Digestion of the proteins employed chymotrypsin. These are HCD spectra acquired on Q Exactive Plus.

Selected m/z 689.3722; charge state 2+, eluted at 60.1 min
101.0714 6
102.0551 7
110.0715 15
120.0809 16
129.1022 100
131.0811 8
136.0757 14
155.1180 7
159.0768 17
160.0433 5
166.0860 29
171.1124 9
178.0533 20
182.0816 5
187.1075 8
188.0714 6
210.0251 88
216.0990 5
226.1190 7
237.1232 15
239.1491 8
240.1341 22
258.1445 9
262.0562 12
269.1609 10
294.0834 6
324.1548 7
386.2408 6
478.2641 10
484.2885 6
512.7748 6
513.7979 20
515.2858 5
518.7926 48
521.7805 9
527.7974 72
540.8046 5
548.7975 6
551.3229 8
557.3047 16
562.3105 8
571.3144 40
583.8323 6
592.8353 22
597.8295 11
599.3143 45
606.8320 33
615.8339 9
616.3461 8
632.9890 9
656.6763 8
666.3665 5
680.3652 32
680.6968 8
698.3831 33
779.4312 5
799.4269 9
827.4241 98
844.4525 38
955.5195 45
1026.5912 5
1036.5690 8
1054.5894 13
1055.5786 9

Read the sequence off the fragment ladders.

The precursor ion (m/z 689.3722, charge 2+) has a neutral mass of 1376.730 Da.

y ions in order from the C-terminus, measured from water plus a proton (19.018):
y1 166.0860: +147.0682 = F
y2 237.1232: +71.0372 = A
y3 324.1548: +87.0316 = S
y5 551.3229: +227.1681 = a gap that fits K + V (order open)
y6 680.3652: +129.0423 = E
y7 779.4312: +99.0660 = V
Intact peptide (MH+) less the final y ion: 598.31 = a gap (residues unknown)

b series, read from the N-terminus, beginning at a proton (1.007):
b 484.2885: +483.2812 = a gap (residues unknown)
b 599.3143: +115.0258 = D
b 698.3831: +99.0688 = V
b 827.4241: +129.0410 = E
b 955.5195: +128.0954 = K
b 1054.5894: +99.0699 = V
Taking water and the last b ion from MH+ leaves 305.14 = a gap (residues unknown)

Putting the steps together: [483.2812 Da]DVEKVSAF. This is not a full sequence.

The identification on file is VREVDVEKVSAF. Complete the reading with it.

Gap 483.2812 -> VREV (483.281)
The whole peptide comes to 1376.730 Da, against 1376.730 measured.

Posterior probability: 99%
Assignments:
102.06,immonium E
120.08,immonium F
131.08,int SA-28
159.08,int SA
166.09,y1
187.11,int VS
237.12,y2
239.15,b2-17
240.13,int EK-18
258.14,int EK
324.15,y3
386.24,int KVSA
478.26,b8(2+)
484.29,b4
518.79,b9-18(2+)
527.80,b9(2+)
551.32,y5
562.31,b10-18(2+)
571.31,b10(2+)
597.83,b11-18(2+)
599.31,b5
606.83,b11(2+)
680.37,y6
698.38,b6
779.43,y7
799.43,a7
827.42,b7
955.52,b8
1026.59,a9
1036.57,b9-18
1054.59,b9